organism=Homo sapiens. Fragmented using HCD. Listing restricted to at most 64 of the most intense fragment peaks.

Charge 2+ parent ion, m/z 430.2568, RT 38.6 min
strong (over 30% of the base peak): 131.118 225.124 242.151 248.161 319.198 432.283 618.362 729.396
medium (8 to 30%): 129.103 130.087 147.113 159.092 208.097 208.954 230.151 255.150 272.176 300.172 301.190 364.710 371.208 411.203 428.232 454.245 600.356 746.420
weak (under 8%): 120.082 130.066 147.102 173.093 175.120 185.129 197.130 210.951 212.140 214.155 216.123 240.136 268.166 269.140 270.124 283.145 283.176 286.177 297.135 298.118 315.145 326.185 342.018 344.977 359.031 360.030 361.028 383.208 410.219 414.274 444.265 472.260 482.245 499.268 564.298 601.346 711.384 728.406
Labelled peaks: 129.103 is y1-H2O, 130.087 is y1-NH3, 147.113 is y1, 159.092 is W immonium, 173.093 is int(AT), 185.129 is int(LA), 214.155 is a2, 225.124 is b2-NH3, 230.151 is y2-H2O, 242.151 is b2, 248.161 is y2, 268.166 is int(LAT-H2O), 272.176 is int(WL-CO), 286.177 is int(LAT), 300.172 is int(WL), 301.190 is y3-H2O, 315.145 is int(QW), 319.198 is y3, 364.710 is y6-H2O++, 371.208 is int(WLA), 410.219 is b3-H2O, 411.203 is b3-NH3, 414.274 is y4-H2O, 428.232 is b3, 432.283 is y4, 472.260 is int(WLAT), 499.268 is int(QWLA), 600.356 is y5-H2O, 618.362 is y5, 728.406 is y6-H2O, 729.396 is y6-NH3, 746.420 is y6
Candidate: LQWLATK
Conf.: confident
Close rivals: none
Modified residues: none; Elemental formula: C41H66N10O10; Theoretical neutral mass: 858.4963 Da; Precursor error: +3.1 ppm; Protein's organism: Homo sapiens; Precursor neutral mass: 858.499 Da; Residues the ladder does not order: none